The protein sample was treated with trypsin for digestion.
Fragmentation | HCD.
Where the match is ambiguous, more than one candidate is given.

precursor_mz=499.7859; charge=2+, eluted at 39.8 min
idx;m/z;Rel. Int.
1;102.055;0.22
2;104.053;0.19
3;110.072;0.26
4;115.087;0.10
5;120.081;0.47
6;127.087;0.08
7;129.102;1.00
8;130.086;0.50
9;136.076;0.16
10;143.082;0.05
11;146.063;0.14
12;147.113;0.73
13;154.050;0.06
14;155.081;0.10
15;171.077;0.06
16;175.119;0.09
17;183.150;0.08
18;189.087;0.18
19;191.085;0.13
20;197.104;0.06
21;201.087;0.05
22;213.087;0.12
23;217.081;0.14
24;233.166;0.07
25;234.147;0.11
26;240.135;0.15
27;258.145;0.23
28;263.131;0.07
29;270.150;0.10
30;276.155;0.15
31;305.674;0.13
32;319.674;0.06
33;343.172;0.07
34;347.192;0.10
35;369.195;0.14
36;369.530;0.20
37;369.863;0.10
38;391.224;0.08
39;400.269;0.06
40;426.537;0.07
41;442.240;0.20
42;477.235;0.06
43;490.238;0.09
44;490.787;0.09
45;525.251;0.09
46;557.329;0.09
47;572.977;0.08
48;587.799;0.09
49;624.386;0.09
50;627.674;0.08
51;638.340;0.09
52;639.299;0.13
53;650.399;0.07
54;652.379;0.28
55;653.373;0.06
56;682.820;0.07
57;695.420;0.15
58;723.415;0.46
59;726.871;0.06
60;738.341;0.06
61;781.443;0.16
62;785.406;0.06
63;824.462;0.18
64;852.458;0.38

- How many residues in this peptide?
  Its length is 9 residues.

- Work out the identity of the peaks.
  - 147.113: y1+
- 276.155: y2+
- 347.192: y3+
- 557.329: y5+
- 343.172: b3+
- 442.240: b4+
- 270.150: b5++
- 652.379: b6+
- 723.415: b7+
- 852.458: b8+
- 129.102: y1-H2O+
- 130.086: y1-NH3+
- 258.145: y2-H2O+
- 102.055: a1+
- 624.386: a6+
- 695.420: a7+
- 824.462: a8+

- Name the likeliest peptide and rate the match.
  (+42.01)-SGRVPLAEK [firm]

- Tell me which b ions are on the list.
  b3, b4, b5, b6, b7 and b8.

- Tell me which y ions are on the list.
  y1, y2, y3 and y5.